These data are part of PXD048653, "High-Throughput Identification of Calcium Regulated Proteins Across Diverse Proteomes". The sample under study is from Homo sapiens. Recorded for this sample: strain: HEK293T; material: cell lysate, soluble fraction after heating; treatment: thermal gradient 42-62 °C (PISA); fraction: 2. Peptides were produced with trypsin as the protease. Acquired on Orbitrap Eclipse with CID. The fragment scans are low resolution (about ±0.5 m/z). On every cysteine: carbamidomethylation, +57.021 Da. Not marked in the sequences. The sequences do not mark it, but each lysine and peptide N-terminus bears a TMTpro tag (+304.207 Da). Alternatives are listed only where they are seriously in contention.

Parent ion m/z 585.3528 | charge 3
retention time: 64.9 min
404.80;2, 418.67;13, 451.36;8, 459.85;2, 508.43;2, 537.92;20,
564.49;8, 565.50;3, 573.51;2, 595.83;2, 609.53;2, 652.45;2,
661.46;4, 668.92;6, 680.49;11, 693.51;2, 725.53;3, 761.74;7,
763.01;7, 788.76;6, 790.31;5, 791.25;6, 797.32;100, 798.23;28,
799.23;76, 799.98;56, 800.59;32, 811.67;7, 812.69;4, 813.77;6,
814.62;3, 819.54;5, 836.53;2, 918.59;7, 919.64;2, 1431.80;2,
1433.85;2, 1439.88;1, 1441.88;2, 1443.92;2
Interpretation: LFDRPQELK
ID confidence: 0.90
Modifications: only the fixed ones; Theoretical neutral mass: 1753.0384 Da; Backbone bonds with an ion: 6 of 8; Protein: DENN domain-containing protein 4C (DENND4C, Q5VZ89); Residues: 718-726; Organism: Homo sapiens
Peak identities: 451.36 [y1], 564.49 [y2], 693.51 [y3], 918.59 [y5], 537.92 [y6^2+], 668.92 [y8^2+], 680.49 [b3], 836.53 [b4], 418.67 [b4^2+], 819.54 [b4-17], 919.64 [y5 isotope]